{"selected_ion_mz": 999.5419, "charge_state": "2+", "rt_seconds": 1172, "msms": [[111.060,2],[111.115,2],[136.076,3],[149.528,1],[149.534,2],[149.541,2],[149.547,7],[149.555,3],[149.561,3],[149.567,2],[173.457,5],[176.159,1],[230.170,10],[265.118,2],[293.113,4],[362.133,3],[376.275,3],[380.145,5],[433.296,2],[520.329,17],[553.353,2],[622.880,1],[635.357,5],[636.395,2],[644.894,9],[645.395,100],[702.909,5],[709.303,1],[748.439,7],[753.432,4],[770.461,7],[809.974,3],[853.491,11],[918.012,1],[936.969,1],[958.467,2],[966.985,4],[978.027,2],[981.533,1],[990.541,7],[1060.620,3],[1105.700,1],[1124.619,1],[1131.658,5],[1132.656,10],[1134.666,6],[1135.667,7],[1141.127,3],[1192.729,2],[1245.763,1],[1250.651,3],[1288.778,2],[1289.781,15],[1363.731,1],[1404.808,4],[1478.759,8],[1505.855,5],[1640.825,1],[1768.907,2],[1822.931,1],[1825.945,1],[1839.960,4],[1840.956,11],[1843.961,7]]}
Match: YESLTDPSK[TMT6plex]LDSGK[TMT6plex]
Estimated confidence: 0.99
Mods: a TMT 6/10/11-plex tag on K9 and a TMT 6/10/11-plex tag on K14
Monoisotopic mass: 1997.0723 Da
Precursor mass error: -1.5 ppm
Share of listed intensity explained: 68%
Order taken from the database: none
Matched peaks:
y1: 376.275
y2: 433.296
y3: 520.329
y4: 635.357
y5: 748.439
y6: 1105.700
y7: 1192.729
y8: 1289.781
y8 2+: 645.395
y9: 1404.808
y9 2+: 702.909
y10: 1505.855
y10 2+: 753.432
y11 2+: 809.974
y12 2+: 853.491
y13 2+: 918.012
b2: 293.113
b3: 380.145
b6: 709.303
b9: 1250.651
b10: 1363.731
b11: 1478.759
y8-H2O 2+: 636.395
b3-H2O: 362.133
a2: 265.118
prec-H2O 2+: 990.541
PSK[TMT6plex]LD internal: 770.461
imm. Y: 136.076
intact tag: 230.170

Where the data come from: Source species: Homo sapiens. Sample details: material: sperm from semen; clinical group: normal. The protease used was trypsin. Which instrument and fragmentation? Orbitrap Fusion and HCD.